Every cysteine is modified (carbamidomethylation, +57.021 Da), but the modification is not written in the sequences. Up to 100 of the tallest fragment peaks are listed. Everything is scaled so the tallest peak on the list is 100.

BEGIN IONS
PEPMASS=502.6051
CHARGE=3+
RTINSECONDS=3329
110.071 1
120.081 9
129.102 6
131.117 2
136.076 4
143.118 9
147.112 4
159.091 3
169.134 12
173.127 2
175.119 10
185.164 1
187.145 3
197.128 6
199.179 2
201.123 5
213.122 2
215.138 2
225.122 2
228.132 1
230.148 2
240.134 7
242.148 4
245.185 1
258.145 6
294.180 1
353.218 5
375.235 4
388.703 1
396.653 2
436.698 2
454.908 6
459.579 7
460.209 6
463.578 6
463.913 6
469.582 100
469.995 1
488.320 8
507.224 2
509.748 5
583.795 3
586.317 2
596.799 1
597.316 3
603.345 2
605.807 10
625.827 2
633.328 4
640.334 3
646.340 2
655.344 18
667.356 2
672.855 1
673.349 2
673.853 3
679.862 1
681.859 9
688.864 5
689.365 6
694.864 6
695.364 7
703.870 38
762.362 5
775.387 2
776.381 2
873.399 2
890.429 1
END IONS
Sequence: VPVANVSVVDLTVR + a calcium ion in place of two protons (+37.947 Da) (site open)
Match confidence: low
Assigned peaks: 469.58 [y13^3+] | 703.87 [y13^2+] | 655.34 [y12^2+] | 169.13 [a2] | 175.12 [y1] | 605.81 [y11^2+] | 488.32 [y4] | 695.36 [y13-H2O^2+ isotope] | 694.86 [y13-H2O^2+] | 197.13 [b2] | 375.24 [y3] | 646.34 [y12-H2O^2+] | 596.80 [y11-H2O^2+]

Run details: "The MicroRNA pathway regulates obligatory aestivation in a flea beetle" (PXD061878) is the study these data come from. The sample was taken from Psylliodes chrysocephalus. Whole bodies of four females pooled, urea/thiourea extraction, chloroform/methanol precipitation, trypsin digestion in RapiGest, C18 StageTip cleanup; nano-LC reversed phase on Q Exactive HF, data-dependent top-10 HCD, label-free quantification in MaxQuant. enzyme=trypsin. Fragmentation used: HCD.